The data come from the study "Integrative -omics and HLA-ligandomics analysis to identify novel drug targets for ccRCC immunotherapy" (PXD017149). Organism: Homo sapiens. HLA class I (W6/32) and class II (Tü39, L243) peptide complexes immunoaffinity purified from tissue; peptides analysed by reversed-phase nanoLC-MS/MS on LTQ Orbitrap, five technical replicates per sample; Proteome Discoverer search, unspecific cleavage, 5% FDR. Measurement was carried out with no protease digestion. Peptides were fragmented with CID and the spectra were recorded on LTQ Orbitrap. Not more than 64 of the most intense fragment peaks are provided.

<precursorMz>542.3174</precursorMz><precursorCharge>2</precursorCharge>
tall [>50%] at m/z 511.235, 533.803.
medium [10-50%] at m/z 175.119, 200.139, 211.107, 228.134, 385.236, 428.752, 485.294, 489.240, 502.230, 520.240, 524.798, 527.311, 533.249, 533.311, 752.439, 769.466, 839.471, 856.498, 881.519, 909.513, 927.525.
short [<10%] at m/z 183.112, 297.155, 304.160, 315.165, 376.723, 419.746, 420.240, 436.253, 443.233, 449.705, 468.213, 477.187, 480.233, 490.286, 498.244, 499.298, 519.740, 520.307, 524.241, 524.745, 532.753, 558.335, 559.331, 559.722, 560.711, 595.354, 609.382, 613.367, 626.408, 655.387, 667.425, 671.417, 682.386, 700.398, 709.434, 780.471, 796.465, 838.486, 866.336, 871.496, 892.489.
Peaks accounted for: 175.12 [y(1) +R], 304.16 [y(2) +E], 559.33 [y(4) +VR], 769.47 [y(6) +PL], 385.24 [y(6)(2+)], 856.50 [y(7) +S], 428.75 [y(7)(2+)], 485.29 [y(8)(2+) +I], 228.13 [b(2) +NI], 315.17 [b(3) +S], 780.47 [b(7)], 909.51 [b(8) +E], 443.23 [y(3)-17], 655.39 [y(5)-17], 752.44 [y(6)-17], 376.72 [y(6)-17(2+)], 838.49 [y(7)-18], 839.47 [y(7)-17], 419.75 [y(7)-18(2+)], 420.24 [y(7)-17(2+)], 211.11 [b(2)-17], 297.16 [b(3)-18], 892.49 [b(8)-17], 200.14 [a(2)], 881.52 [a(8)], 533.31 [p-18(2+)], 533.80 [p-17(2+)], 595.35 [int. PLVRE]
Possible sequences:
1. NISPLVRER (confidence 0.99)
PTMs: none
Elemental formula: C46H82N16O14
Theoretical neutral mass: 1082.6196 Da
Mass error: +0.6 ppm
Explained intensity: 59%
Bonds covered: 6 of 8
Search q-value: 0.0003
Organism: Homo sapiens